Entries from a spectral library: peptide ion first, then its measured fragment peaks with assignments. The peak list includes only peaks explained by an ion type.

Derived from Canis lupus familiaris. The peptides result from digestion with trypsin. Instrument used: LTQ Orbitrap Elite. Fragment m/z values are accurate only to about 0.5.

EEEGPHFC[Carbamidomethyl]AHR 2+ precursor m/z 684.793
-----
{383.26, 3%} [y(3)]
{491.36, 15%} [y(8)²⁺]
{543.28, 10%} [y(4)]
{661.38, 9%} [b(6)-H2O]
{675.72, 100%} [parent-H2O²⁺]
{690.41, 10%} [y(5)]
{691.30, 2%} [y(5)+i]
{808.45, 3%} [b(7)-H2O]
{826.46, 6%} [b(7)]
{924.48, 5%} [y(7)]
{981.59, 2%} [y(8)]
{1176.55, 7%} [b(10)-H2O]
-----
Confidence in the match: very strong, 99%

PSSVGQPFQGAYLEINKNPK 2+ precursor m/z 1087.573
-----
{600.28, 7%} [y(5)]
{615.02, 7%} [y(11)-H2O²⁺]
{713.45, 8%} [y(6)]
{809.95, 10%} [y(14)²⁺]
{842.59, 15%} [y(7)]
{874.05, 11%} [y(15)²⁺]
{893.68, 8%} [y(16)-H2O²⁺]
{902.48, 15%} [y(16)²⁺]
{928.58, 8%} [b(9)]
{955.54, 12%} [y(8)]
{995.49, 13%} [y(18)²⁺]
{1028.63, 8%} [a(11)]
{1030.33, 8%} [y(19)-H2O²⁺]
{1039.26, 11%} [y(19)²⁺]
{1189.74, 13%} [y(10)]
{1246.79, 28%} [y(11)]
{1332.64, 7%} [b(13)]
{1461.64, 7%} [b(14)]
{1600.76, 7%} [y(14)-H2O]
{1602.02, 7%} [y(14)-NH3]
{1618.90, 100%} [y(14)]
{1619.90, 17%} [y(14)+i]
{1799.94, 7%} [b(17)-NH3]
{1816.99, 12%} [b(17)]
{1930.89, 20%} [b(18)]
-----
Confidence in the match: very strong, 99%

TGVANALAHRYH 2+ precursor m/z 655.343
-----
{319.14, 12%} [y(2)]
{475.25, 36%} [y(3)]
{527.05, 41%} [y(9)²⁺]
{609.40, 21%} [b(7)-H2O]
{610.30, 30%} [b(7)-NH3]
{612.23, 67%} [y(4)]
{613.40, 19%} [y(4)+i]
{627.19, 38%} [b(7)]
{646.51, 100%} [parent-H2O²⁺]
{680.56, 18%} [b(8)-H2O]
{683.19, 66%} [y(5)]
{796.48, 56%} [y(6)]
{835.47, 33%} [b(9)]
{867.56, 41%} [y(7)]
{981.63, 18%} [y(8)]
{991.57, 21%} [b(10)]
{1052.56, 18%} [y(9)]
{1154.64, 39%} [b(11)]
{1155.68, 28%} [b(11)+i]
-----
Confidence in the match: very strong, 99%